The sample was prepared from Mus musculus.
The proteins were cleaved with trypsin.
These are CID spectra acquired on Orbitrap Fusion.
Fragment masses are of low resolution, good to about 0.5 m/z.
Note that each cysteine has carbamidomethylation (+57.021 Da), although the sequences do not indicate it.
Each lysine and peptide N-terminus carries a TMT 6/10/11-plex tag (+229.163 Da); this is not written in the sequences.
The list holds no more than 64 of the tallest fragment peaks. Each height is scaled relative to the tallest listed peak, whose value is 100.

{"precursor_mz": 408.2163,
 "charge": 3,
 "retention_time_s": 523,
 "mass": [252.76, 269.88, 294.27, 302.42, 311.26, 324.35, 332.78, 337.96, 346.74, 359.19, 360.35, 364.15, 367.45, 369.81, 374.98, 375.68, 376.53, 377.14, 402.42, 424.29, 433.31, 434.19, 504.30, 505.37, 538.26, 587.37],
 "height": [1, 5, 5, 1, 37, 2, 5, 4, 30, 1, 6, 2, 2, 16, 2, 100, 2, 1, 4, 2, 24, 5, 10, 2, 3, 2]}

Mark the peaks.
y2 +GK	433.31
y3 +A	504.30
b1 +H	367.45
b3 +GN	538.26
b3^2	269.88
b4^2 +T[Phospho]	360.35
y4-98	587.37
y4-98^2	294.27
b4-98^2	311.26
b5-98^2	346.74
precursor-98^3	375.68
precursor-18^3	402.42
y2 iso1	434.19
y3 iso1	505.37

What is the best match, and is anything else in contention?
HGNT[Phospho]AGK, probability 99%

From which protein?
Copine-4 (Cpne4, Q8BLR2), residues 134 to 140.

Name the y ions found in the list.
y2 and y3.

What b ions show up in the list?
b1, b3 and b4.